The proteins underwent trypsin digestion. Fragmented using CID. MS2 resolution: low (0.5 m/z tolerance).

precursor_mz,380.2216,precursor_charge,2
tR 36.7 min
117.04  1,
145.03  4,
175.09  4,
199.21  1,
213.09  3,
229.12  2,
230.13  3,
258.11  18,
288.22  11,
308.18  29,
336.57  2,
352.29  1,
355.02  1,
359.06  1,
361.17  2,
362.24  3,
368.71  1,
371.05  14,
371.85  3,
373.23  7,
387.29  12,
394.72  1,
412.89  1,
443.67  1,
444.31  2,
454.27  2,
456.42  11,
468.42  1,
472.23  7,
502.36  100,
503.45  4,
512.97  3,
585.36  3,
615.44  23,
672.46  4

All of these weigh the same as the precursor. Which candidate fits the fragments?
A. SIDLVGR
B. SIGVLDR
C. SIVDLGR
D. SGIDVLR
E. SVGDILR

D fits best. b and y ion matches: 5 for A, 6 for B, 4 for C, 13 for D and 7 for E.

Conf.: 99%
Ions assigned:
145.03  b2
175.09  y1
230.13  a3
258.11  b3
288.22  y2
308.18  y5^2
371.05  precursor-H2O^2
373.23  b4
387.29  y3
444.31  a5
472.23  b5
502.36  y4
503.45  y4+i
585.36  b6
615.44  y5
672.46  y6